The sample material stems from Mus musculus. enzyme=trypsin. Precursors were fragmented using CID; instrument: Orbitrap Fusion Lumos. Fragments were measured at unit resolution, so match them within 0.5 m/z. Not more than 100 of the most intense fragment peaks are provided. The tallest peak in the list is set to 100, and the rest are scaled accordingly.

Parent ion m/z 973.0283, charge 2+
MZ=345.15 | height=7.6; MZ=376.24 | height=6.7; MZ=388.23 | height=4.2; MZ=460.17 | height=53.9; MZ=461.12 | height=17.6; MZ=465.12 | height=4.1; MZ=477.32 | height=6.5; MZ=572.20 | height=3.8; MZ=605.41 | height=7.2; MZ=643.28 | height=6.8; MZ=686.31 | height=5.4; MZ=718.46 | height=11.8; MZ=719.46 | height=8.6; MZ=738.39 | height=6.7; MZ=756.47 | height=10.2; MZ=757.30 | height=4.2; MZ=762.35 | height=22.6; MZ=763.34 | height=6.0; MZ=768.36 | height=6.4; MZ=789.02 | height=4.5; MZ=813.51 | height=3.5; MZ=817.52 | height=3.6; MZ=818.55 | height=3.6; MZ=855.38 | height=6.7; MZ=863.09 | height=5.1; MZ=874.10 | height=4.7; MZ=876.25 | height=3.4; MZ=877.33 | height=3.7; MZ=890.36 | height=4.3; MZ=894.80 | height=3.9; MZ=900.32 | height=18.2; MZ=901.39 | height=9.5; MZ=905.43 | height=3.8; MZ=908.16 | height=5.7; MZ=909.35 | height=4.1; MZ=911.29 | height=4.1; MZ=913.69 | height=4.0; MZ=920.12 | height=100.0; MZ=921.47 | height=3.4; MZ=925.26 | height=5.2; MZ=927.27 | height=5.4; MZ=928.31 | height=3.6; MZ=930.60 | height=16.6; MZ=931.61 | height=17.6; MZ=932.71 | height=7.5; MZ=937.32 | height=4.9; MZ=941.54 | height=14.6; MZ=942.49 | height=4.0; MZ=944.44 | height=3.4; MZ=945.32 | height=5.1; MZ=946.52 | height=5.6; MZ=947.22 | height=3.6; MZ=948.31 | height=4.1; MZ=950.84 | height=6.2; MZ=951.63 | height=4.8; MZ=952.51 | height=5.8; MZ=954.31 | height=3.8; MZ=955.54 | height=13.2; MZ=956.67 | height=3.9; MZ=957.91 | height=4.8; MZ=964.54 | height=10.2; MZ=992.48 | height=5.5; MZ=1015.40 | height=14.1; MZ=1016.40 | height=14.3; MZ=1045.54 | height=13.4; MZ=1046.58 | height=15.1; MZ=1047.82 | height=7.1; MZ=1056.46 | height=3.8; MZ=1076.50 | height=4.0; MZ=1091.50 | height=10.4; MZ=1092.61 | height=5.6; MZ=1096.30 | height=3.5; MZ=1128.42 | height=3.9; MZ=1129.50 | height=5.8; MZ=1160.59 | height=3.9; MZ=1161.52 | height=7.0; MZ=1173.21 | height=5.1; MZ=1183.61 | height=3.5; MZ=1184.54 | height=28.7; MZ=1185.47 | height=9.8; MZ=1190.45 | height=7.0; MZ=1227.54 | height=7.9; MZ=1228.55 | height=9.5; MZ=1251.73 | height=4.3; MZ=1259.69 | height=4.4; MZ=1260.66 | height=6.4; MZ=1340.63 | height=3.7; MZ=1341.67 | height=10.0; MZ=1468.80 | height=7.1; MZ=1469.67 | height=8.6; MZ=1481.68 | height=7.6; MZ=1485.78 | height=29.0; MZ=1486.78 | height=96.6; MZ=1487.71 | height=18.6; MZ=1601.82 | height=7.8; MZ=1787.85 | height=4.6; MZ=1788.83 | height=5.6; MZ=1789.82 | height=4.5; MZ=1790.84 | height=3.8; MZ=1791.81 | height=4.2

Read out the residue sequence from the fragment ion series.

The precursor ion (m/z 973.0283, charge 2+) has a neutral mass of 1944.042 Da.

Start at 19.018 (water plus a proton) and follow the y series from the C-terminus:
y1 376.24: +357.22 = K(+229.16)
y2 477.32: +101.08 = T
y3 605.41: +128.09 = Q
y4 718.46: +113.05 = L/I
y5 817.52: +99.06 = V
y6 930.60: +113.08 = L/I
y7 1045.54: +114.94 = D
y8 1160.59: +115.05 = D
y9 1259.69: +99.10 = V
y11 1485.78: +226.09 = a mass that would fit E + P, or L/I + L/I
The gap from the last y ion to the whole peptide (MH+) is 459.27, which corresponds to a mass that would fit D + D, or E + T, or M + V, after taking off the terminal +229.16

b ions read from the N-terminal end; the starting point is a proton (1.007):
b1 345.15: +344.14 = D with the terminal +229.16
b2 460.17: +115.02 = D
b4 686.31: +226.14 = a mass that would fit E + P, or L/I + L/I
b6 900.32: +214.01 = a mass that would fit D + V, or L/I + T
b7 1015.40: +115.08 = D
b8 1128.42: +113.02 = L/I
b9 1227.54: +99.12 = V
b10 1340.63: +113.09 = L/I
Interval from the last b ion to the full peptide (MH+ less H2O): 586.41 = residues left unassigned

From these steps alone: (tmt)-DD<226.14>VDDLVLQTK(tmt). Any L could be I.

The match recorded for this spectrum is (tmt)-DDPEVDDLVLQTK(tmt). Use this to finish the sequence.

- PE: calculated 226.095, observed 226.14
Whole peptide: calculated 1944.046 Da, measured 1944.042.

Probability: 0.99
What each peak is: 345.15 is b1, 376.24 is y1, 460.17 is b2, 461.12 is b2 iso1, 477.32 is y2, 605.41 is y3, 686.31 is b4, 718.46 is y4, 817.52 is y5, 900.32 is b6, 901.39 is b6 iso1, 930.60 is y6, 1015.40 is b7, 1045.54 is y7, 1128.42 is b8, 1160.59 is y8, 1227.54 is b9, 1259.69 is y9, 1340.63 is b10, 1485.78 is y11